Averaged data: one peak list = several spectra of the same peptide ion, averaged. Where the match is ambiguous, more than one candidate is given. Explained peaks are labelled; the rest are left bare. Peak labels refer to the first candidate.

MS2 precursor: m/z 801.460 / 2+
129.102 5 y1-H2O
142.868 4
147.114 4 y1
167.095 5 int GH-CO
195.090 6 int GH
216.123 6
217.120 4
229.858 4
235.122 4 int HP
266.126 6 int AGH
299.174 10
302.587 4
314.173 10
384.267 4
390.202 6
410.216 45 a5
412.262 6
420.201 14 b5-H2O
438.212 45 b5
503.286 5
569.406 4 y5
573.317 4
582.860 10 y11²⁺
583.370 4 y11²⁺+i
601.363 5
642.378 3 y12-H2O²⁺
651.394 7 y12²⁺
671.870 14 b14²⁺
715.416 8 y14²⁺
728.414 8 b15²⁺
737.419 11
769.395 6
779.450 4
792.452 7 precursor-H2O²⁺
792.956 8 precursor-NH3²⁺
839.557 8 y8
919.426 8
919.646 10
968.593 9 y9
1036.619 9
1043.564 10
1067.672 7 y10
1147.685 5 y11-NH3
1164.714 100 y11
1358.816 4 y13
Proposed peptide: TAAGHPVEGGRPLVIK, 99%
Chemical formula: C71H120N22O20; Protein: Lysophospholipase L2 (pldB, P07000); Protein's organism: Escherichia coli

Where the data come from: The specimen is from Escherichia coli. For these spectra the fragmentation method was HCD.